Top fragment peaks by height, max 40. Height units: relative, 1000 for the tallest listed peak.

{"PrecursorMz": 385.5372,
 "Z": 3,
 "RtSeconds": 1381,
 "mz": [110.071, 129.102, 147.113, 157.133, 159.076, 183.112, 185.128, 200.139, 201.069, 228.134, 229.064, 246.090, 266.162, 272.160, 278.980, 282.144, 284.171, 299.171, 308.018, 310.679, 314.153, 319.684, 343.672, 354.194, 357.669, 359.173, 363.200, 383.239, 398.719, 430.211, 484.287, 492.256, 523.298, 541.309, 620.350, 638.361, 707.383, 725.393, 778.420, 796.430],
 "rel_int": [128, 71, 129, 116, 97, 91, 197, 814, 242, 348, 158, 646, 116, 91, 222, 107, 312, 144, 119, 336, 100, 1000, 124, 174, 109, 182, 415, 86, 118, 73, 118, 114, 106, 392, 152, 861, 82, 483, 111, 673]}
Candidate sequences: {"MNIASPGTVHK": 0.99}
Mods: none; Chemical formula: C49H83N15O15S; Calculated mass: 1153.5914 Da; Share of listed intensity explained: 89%; Backbone bonds with an ion: 9 of 10; Order taken from the database: M1-N2
Fragment ions: [(147.113, "y1"), (284.171, "y2"), (383.239, "y3"), (484.287, "y4"), (541.309, "y5"), (638.361, "y6"), (319.684, "y6++"), (725.393, "y7"), (363.200, "y7++"), (796.430, "y8"), (398.719, "y8++"), (246.090, "b2"), (359.173, "b3"), (430.211, "b4"), (129.102, "y1-H2O"), (266.162, "y2-H2O"), (523.298, "y5-H2O"), (620.350, "y6-H2O"), (310.679, "y6-H2O++"), (707.383, "y7-H2O"), (354.194, "y7-H2O++"), (778.420, "y8-H2O"), (229.064, "b2-NH3"), (157.133, "int IA-CO"), (159.076, "int AS"), (185.128, "int IA"), (200.139, "int NI-CO"), (228.134, "int NI"), (272.160, "int IAS"), (299.171, "int NIA"), (492.256, "int PGTVH"), (110.071, "Imm-H")]

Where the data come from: Sample details: run type: standard. Fragmentation used: HCD. Material: synthetic peptides.